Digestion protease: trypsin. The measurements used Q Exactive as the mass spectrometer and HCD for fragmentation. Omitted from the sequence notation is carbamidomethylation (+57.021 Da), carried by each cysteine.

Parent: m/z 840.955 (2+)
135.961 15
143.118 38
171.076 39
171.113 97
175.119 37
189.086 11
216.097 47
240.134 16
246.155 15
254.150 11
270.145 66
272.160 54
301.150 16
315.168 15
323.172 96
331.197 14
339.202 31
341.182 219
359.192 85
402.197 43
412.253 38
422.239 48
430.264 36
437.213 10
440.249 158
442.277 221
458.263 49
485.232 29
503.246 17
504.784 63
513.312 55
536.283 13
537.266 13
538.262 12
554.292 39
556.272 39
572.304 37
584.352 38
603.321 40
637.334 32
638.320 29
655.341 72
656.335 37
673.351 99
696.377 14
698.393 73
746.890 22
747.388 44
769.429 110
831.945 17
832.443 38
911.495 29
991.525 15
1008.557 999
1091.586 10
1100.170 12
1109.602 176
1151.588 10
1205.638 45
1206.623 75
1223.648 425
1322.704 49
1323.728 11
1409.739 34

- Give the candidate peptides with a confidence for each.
  AVTSVNTPAAANAAPVAR [0.99]

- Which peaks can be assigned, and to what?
  a2 143.118, internal TS-H2O 171.076, b2 171.113, y1 175.119, internal TS 189.086, internal NT 216.097, internal PAA 240.134, y2 246.155, b3-H2O 254.150, internal TPA 270.145, b3 272.160, internal SVN 301.150, internal VNT 315.168, a4 331.197, internal AAPV 339.202, b4-H2O 341.182, b4 359.192, internal TSVN 402.197, a5 430.264, b5-H2O 440.249, y4 442.277, b5 458.263, y11^2 504.784, y5 513.312, b6-H2O 554.292, b6 572.304, y6 584.352, y13-H2O^2 603.321, b7-H2O 655.341, b7 673.351, y15-H2O^2 696.377, y7 698.393, y16-H2O^2 746.890, y16-NH3^2 747.388, y8 769.429, parent-H2O^2 831.945, parent-NH3^2 832.443, y10 911.495, y11-NH3 991.525, y11 1008.557, y12-H2O 1091.586, y12 1109.602, y13-H2O 1205.638, y13-NH3 1206.623, y13 1223.648, y14 1322.704, y15 1409.739

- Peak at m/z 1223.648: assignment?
  m/z 1223.648 is due to y13, that is, the last 13 residues (NTPAAANAAPVAR), charge 1+.

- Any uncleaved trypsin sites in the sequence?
  It has none.